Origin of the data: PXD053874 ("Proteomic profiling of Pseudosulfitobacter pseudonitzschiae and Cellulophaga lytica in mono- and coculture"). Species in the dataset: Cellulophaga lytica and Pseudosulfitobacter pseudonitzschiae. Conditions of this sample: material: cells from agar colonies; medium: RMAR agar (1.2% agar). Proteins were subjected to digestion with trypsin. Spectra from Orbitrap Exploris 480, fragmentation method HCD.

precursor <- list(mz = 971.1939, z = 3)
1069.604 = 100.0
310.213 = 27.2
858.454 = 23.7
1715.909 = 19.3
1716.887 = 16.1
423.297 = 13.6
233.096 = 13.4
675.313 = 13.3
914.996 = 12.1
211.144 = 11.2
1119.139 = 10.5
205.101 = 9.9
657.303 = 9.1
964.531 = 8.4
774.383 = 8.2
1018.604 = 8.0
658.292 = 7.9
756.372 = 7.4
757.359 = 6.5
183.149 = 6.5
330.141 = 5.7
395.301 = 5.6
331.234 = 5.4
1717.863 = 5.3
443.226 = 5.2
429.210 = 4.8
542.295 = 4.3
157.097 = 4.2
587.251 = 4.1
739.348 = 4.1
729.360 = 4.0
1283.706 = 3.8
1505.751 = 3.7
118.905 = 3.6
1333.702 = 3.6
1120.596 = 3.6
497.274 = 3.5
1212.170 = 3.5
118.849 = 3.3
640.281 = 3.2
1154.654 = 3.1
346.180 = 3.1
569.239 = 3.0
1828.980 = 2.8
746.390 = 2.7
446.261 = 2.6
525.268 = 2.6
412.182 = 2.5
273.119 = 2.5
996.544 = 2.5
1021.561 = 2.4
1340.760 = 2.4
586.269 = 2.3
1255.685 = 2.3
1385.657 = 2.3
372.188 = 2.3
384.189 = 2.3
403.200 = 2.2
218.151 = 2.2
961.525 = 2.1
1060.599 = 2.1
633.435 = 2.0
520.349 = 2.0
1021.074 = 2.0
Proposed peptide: TMLGSNAVPIVLPIGDEADFRGIVDLAK
Estimated confidence: firm, 99%
Formula: C130H215N33O40S
Precursor mass error: +2.5 ppm
Share of listed intensity explained: 79%
Precursor neutral mass: 2910.560 Da
Order taken from the database: T1-M2, S5-N6, P13-I14, G15-D16, E17-D19, F20-V24, A27-K28
Identified fragments:
1069.604 = 100.0 y20++
310.213 = 27.2 VPI internal
858.454 = 23.7 y16++
1715.909 = 19.3 y16
1716.887 = 16.1 ?
423.297 = 13.6 PIVL internal
233.096 = 13.4 b2
675.313 = 13.3 b7
914.996 = 12.1 y17++
211.144 = 11.2 PI internal
1119.139 = 10.5 y21++
205.101 = 9.9 a2
657.303 = 9.1 b7-H2O
964.531 = 8.4 y18++
774.383 = 8.2 b8
1018.604 = 8.0 y9
658.292 = 7.9 b7-NH3
756.372 = 7.4 b8-H2O
757.359 = 6.5 b8-NH3
183.149 = 6.5 PI-CO internal
330.141 = 5.7 GSNA internal
395.301 = 5.6 ?
331.234 = 5.4 y3
1717.863 = 5.3 ?
443.226 = 5.2 ?
429.210 = 4.8 ?
542.295 = 4.3 ?
157.097 = 4.2 ?
587.251 = 4.1 b6-NH3
739.348 = 4.1 ?
729.360 = 4.0 ?
1283.706 = 3.8 y25++
1505.751 = 3.7 y14
118.905 = 3.6 ?
1333.702 = 3.6 y12
1120.596 = 3.6 ?
497.274 = 3.5 ?
1212.170 = 3.5 ?
118.849 = 3.3 ?
640.281 = 3.2 ?
1154.654 = 3.1 y22++
346.180 = 3.1 b3
569.239 = 3.0 ?
1828.980 = 2.8 y17
746.390 = 2.7 a8
446.261 = 2.6 y4
525.268 = 2.6 ?
412.182 = 2.5 ?
273.119 = 2.5 SNA internal
996.544 = 2.5 ?
1021.561 = 2.4 ?
1340.760 = 2.4 ?
586.269 = 2.3 b6-H2O
1255.685 = 2.3 ?
1385.657 = 2.3 ?
372.188 = 2.3 LGSN internal
384.189 = 2.3 ?
403.200 = 2.2 b4
218.151 = 2.2 y2
961.525 = 2.1 ?
1060.599 = 2.1 y20-H2O++
633.435 = 2.0 PIVLPI internal
520.349 = 2.0 PIVLP internal
1021.074 = 2.0 y19++